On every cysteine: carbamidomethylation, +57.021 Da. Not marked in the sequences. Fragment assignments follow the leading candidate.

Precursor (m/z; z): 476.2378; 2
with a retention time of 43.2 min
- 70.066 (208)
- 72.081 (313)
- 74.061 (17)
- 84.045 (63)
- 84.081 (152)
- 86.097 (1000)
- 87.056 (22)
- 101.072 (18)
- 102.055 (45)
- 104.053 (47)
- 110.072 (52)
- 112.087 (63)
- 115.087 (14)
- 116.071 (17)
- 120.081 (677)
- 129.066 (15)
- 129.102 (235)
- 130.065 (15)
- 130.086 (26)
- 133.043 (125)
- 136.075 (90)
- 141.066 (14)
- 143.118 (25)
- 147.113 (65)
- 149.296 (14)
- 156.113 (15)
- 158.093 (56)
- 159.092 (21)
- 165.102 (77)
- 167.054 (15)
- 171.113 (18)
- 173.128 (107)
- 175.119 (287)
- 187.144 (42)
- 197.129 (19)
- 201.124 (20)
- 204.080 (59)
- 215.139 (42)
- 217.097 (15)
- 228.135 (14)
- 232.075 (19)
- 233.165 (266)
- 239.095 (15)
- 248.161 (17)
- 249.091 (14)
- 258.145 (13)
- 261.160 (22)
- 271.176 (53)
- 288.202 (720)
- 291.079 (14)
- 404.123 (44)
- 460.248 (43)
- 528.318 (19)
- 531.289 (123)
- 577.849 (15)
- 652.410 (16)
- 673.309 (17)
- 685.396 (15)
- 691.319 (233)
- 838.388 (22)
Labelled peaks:
  86.097 imm(L/I)
  288.202 y2
  120.081 imm(F)
  175.119 y1
  233.165 a2
  691.319 y6
  133.043 imm(C(cam))
  531.289 y5
  112.087 imm(R-NH3)
  204.080 int(CA-CO)
  158.093 y1-NH3
  271.176 y2-NH3
  404.123 int(CAGD)
  460.248 y4
  261.160 b2
  838.388 y7
  232.075 int(CA)
  101.072 int(AG-CO)
  673.309 y6-H2O
  129.066 int(AG)
Candidate: LFCAGDIR
Confidence: 0.99
Next best: -
Elemental formula: C41H66N12O12S
Calculated mass: 950.4644 Da
Intensity explained: 66%
Bond coverage: 6 of 7
Order not shown by the fragments: G5-D6

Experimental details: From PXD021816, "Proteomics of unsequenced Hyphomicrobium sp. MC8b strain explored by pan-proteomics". The sample comes from Hyphomicrobium sp. MC8b. Recorded for this sample: strain: MC8b; material: cells; medium: mineral minimal medium; time: exponential phase; genome: PRJEB40967. Cleavage enzyme: trypsin. Tandem mass spectra were obtained on Q Exactive HF.